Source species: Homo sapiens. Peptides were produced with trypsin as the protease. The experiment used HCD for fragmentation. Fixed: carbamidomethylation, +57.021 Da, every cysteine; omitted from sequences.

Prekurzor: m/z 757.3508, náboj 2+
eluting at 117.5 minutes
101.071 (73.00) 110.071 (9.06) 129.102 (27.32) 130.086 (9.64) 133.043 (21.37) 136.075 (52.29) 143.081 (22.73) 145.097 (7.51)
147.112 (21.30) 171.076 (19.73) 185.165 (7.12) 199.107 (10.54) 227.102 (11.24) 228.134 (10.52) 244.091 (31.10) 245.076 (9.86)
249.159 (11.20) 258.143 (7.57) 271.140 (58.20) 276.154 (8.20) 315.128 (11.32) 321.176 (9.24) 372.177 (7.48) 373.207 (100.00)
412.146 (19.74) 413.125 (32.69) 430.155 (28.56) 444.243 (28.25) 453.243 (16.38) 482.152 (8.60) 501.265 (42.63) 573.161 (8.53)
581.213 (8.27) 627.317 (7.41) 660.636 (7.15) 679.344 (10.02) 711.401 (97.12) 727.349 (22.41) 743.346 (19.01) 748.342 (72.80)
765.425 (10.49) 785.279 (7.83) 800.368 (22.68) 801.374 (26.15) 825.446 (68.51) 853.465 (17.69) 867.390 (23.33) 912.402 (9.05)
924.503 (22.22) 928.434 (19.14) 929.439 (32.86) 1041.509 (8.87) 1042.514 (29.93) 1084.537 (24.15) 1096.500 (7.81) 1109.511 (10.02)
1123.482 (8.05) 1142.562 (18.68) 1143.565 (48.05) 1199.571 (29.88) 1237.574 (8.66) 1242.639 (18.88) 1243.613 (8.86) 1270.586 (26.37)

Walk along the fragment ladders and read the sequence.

Since the precursor at m/z 757.3508 has charge 2+, its neutral mass is 1512.687 Da.

The y ladder begins at 19.018 (water plus a proton) and is read from the C-terminus:
y1 147.112: +128.094 = K
y2 276.154: +129.042 = E
y3 373.207: +97.053 = P
y4 444.243: +71.036 = A
y5 501.265: +57.022 = G
y7 711.401: +210.136 = a gap that fits L/I + P (order open)
y8 825.446: +114.045 = N
y9 924.503: +99.057 = V
y10 1084.537: +160.034 = C(+57.02)
y11 1199.571: +115.034 = a gap consistent with D
Final y -> MH+: 314.12 = a gap that fits Q + W (order open)

The b series goes from the N-terminus, and its starting value is a proton (1.007):
b2 244.091: +243.084 = a gap that fits D + Q, or E + N, or G + W (order open)
b3 315.128: +71.037 = A
b4 430.155: +115.027 = a gap consistent with D

Reading, N- to C-terminus: {243.084}A{115.027}CVN{210.136}GAPEK (unresolved stretches are given as masses).

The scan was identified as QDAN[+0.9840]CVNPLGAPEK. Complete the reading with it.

243.084 = QD (calculated 243.086)
115.027 = N[+0.9840] (calculated 115.027)
210.136 = PL (calculated 210.137)
Calculated mass 1512.688 Da; observed 1512.687 Da.

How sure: confident, 99%
What each peak is:
- 147.112: y1
- 276.154: y2
- 373.207: y3
- 444.243: y4
- 501.265: y5
- 711.401: y7
- 825.446: y8
- 924.503: y9
- 1084.537: y10
- 1199.571: y11
- 244.091: b2
- 315.128: b3
- 430.155: b4
- 129.102: y1-H2O
- 130.086: y1-NH3
- 258.143: y2-H2O
- 412.146: b4-H2O
- 413.125: b4-NH3
- 573.161: b5-NH3
- 785.279: b7-H2O
- 1123.482: b11-H2O
- 101.071: a1
- 748.342: parent-H2O++
- 199.107: int. PE-CO
- 227.102: int. PE
- 133.043: immonium C(cam)